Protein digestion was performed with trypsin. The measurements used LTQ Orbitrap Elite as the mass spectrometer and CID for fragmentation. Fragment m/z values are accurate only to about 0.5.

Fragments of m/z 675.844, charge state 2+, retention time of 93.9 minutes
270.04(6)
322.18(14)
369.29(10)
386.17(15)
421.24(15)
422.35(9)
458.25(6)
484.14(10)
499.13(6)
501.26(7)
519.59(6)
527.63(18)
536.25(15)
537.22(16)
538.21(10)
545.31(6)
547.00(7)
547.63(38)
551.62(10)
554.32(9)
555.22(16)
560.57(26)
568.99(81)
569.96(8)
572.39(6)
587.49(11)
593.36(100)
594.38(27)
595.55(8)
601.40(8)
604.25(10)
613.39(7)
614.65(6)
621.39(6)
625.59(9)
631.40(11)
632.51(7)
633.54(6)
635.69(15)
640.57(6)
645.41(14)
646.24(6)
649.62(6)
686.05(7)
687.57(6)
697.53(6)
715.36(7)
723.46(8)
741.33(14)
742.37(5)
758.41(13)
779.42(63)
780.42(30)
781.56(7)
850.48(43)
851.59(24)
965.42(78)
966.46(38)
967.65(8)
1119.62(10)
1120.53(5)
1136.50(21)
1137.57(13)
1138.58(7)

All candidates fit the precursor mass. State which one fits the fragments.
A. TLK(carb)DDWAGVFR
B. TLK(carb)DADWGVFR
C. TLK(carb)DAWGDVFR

It is C, TLK(carb)DAWGDVFR. Count the b and y ions that match: 9 for A, 12 for B and 14 for C.

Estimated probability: 90%
Ions assigned:
322.18,y_2
369.29,b_3-NH3
386.17,b_3
421.24,y_3
484.14,b_4-NH3
501.26,b_4
536.25,y_4
554.32,b_5-H2O
555.22,b_5-NH3
568.99,y_9++
572.39,b_5
593.36,y_5
594.38,y_5 isotope
625.59,y_10++
741.33,b_6-NH3
742.37,b_6-NH3 isotope
758.41,b_6
779.42,y_6
780.42,y_6 isotope
850.48,y_7
851.59,y_7 isotope
965.42,y_8
966.46,y_8 isotope
1136.50,y_9
1137.57,y_9 isotope